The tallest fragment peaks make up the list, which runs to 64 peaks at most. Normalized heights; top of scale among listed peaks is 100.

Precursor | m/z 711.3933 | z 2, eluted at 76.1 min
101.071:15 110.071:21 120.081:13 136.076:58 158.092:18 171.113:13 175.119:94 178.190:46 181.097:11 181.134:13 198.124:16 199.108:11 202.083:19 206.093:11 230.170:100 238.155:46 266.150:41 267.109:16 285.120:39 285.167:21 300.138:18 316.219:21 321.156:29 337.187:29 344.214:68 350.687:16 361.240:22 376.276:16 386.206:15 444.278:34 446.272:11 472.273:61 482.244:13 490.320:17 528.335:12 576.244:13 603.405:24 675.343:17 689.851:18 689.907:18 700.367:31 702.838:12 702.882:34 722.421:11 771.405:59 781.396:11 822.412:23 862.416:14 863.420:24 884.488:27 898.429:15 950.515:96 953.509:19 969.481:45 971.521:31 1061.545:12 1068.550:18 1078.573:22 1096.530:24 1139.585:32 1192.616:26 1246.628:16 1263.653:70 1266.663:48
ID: [TMT6plex]-NQPMALSLYR (99%)
PTMs: a TMT 6/10/11-plex tag on the N-terminus
Formula: C60[13C]4H105N16[15N]O17S
Monoisotopic mass: 1420.7700 Da
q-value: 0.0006
From protein: Vacuolar protein sorting-associated protein 16 homolog (VPS16, Q9H269)
Location: 596-605
Protein's organism: Homo sapiens
Order not shown by the fragments: P3-M4, L8-Y9
Fragment matches: 101.071 is immonium Q, 136.076 is immonium Y, 158.092 is y1-NH3, 175.119 is y1, 230.170 is tag ion, 300.138 is int. PMA, 316.219 is a1, 321.156 is y2-NH3, 344.214 is b1, 444.278 is a2, 472.273 is b2, 700.367 is b4, 702.882 is precursor-NH3²⁺, 722.421 is y6, 771.405 is b5, 884.488 is b6, 950.515 is y8, 953.509 is b7-H2O, 971.521 is b7, 1061.545 is y9-NH3, 1078.573 is y9

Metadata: The origin of the sample is Homo sapiens. The peptides result from digestion with trypsin. Acquired on Q Exactive with HCD.